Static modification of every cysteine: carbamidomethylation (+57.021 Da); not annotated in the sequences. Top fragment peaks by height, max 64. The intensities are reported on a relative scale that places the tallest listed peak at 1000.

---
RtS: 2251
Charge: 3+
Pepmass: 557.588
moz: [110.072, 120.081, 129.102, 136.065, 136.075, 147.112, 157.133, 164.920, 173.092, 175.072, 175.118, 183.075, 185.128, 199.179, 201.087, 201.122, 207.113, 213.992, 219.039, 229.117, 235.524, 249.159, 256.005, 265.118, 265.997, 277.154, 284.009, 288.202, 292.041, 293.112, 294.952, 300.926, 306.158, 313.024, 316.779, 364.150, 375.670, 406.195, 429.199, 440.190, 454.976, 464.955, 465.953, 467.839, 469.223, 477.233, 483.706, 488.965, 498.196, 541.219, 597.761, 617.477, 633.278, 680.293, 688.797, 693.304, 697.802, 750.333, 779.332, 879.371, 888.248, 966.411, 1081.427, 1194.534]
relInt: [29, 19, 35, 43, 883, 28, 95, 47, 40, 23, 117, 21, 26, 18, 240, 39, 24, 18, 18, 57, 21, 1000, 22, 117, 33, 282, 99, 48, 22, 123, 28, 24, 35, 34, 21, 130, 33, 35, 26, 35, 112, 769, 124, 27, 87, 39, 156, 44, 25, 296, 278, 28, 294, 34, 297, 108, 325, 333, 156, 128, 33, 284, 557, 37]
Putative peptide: LYEAIDSEGHSYMR
Estimated confidence: 99%
Mods: none
Formula: C72H107N19O25S
Measured neutral mass: 1669.742 Da
Order not shown by the fragments: H10-S11
Fragment matches: 175.12 -> y1 | 306.16 -> y2 | 469.22 -> y3 | 693.30 -> y5 | 750.33 -> y6 | 375.67 -> y6^2 | 879.37 -> y7 | 440.19 -> y7^2 | 966.41 -> y8 | 483.71 -> y8^2 | 1081.43 -> y9 | 541.22 -> y9^2 | 597.76 -> y10^2 | 633.28 -> y11^2 | 697.80 -> y12^2 | 779.33 -> y13^2 | 277.15 -> b2 | 406.20 -> b3 | 477.23 -> b4 | 688.80 -> y12-H2O^2 | 249.16 -> a2 | 157.13 -> int. AI-CO | 173.09 -> int. EA-CO | 183.08 -> int. EA-H2O | 185.13 -> int. AI | 201.09 -> int. EA | 201.12 -> int. ID-CO | 229.12 -> int. ID | 265.12 -> int. YE-CO | 293.11 -> int. YE | 364.15 -> int. YEA | 429.20 -> int. EAID | 110.07 -> imm(H) | 136.08 -> imm(Y)

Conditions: The sample originates from Homo sapiens. Fragmentation = HCD.